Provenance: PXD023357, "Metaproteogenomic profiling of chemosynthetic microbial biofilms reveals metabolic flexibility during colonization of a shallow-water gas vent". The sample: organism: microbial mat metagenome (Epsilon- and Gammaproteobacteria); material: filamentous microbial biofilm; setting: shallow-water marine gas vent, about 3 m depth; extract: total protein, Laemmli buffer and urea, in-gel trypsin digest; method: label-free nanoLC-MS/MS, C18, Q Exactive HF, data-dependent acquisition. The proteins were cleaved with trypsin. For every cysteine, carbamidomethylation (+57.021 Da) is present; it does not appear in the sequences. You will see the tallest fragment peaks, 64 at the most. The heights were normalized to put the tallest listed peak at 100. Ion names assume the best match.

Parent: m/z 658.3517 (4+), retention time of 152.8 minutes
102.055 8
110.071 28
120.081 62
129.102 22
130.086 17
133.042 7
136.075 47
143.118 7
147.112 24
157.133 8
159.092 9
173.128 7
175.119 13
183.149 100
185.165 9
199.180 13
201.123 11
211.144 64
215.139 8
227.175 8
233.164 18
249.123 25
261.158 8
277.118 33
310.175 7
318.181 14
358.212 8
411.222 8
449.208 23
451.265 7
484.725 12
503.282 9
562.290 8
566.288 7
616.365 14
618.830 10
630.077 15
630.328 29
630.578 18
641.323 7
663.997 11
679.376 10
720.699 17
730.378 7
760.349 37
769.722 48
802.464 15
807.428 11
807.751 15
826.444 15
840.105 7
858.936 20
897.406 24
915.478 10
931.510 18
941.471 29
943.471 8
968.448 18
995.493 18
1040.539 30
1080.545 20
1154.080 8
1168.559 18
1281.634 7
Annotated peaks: no ion series assigned
Peptide candidates: unassigned